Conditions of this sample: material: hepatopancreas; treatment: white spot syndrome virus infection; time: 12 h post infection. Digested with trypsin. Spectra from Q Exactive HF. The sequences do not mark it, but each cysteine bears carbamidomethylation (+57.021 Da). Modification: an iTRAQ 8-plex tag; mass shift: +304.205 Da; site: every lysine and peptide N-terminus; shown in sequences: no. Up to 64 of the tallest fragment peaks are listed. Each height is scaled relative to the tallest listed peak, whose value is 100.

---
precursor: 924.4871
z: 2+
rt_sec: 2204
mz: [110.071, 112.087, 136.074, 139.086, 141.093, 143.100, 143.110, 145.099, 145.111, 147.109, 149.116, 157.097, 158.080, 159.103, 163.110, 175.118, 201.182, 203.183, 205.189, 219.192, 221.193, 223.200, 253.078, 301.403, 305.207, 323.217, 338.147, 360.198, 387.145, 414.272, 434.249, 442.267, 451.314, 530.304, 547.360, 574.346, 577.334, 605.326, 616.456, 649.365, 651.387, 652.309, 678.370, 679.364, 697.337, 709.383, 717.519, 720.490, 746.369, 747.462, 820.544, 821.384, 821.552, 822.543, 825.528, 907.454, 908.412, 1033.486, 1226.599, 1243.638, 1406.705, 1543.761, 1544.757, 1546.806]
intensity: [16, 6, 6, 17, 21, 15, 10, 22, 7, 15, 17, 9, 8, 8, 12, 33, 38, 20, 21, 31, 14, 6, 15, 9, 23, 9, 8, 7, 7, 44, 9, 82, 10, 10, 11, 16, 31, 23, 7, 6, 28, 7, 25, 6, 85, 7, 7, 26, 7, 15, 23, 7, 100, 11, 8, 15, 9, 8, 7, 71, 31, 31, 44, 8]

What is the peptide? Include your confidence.
HYPIWTSEQGIGR, probability 0.99

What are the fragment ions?
- 442.27: b1
- 1243.64: y11
- 414.27: a1
- 175.12: y1
- 1406.71: y12
- 577.33: a2
- 605.33: b2
- 110.07: H immonium
- 530.30: y5
- 1033.49: y9
- 1226.60: y11-NH3
- 746.37: y7
- 136.07: Y immonium
- 112.09: R-NH3 immonium

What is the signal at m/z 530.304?
Peak at m/z 530.304, assigned y5: the last 5 residues (QGIGR), charge 1+.